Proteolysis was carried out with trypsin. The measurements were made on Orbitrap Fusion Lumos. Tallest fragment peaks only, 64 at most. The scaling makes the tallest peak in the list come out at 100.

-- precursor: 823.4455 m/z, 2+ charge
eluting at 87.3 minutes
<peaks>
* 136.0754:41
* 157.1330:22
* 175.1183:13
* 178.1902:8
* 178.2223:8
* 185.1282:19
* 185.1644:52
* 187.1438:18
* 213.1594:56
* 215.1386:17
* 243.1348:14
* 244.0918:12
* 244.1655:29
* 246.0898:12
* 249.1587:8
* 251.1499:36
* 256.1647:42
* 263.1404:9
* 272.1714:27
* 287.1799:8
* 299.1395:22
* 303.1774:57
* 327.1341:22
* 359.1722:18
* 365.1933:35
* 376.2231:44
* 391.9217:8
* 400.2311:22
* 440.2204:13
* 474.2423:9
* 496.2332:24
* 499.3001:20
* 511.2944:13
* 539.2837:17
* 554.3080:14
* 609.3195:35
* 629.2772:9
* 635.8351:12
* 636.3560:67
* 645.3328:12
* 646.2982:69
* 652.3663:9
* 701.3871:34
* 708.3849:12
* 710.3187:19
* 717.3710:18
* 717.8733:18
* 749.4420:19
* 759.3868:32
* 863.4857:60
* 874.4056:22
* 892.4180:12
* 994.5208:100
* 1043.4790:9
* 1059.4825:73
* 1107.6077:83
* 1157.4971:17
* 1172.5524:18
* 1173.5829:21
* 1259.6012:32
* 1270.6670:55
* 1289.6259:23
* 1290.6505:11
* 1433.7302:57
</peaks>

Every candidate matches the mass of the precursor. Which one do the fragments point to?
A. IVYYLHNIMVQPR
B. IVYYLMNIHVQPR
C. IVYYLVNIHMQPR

Choice B (IVYYLMNIHVQPR).

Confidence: very high
Annotated peaks: 175.12: y1, 272.17: y2, 400.23: y3, 499.30: y4, 636.36: y5, 749.44: y6, 863.49: y7, 994.52: y8, 1107.61: y9, 554.31: y9++, 1270.67: y10, 635.84: y10++, 1433.73: y11, 717.37: y11++, 213.16: b2, 376.22: b3, 539.28: b4, 652.37: b5, 185.16: a2, 511.29: a4, 246.09: MN internal, 251.15: IH internal, 263.14: VY internal, 299.14: YY-CO internal, 327.13: YY internal, 359.17: LMN internal, 365.19: NIH internal, 440.22: YYL internal, 496.23: MNIH internal, 136.08: Y immonium, 717.87: y11++ isotope
Likely co-fragmented peptide: AIAMSLGQDIPMDQR (2+), giving 185.13: b2, 256.16: b3, 303.18: y2, 646.30: y5, 874.41: y7, 1059.48: y9, 1259.60: y11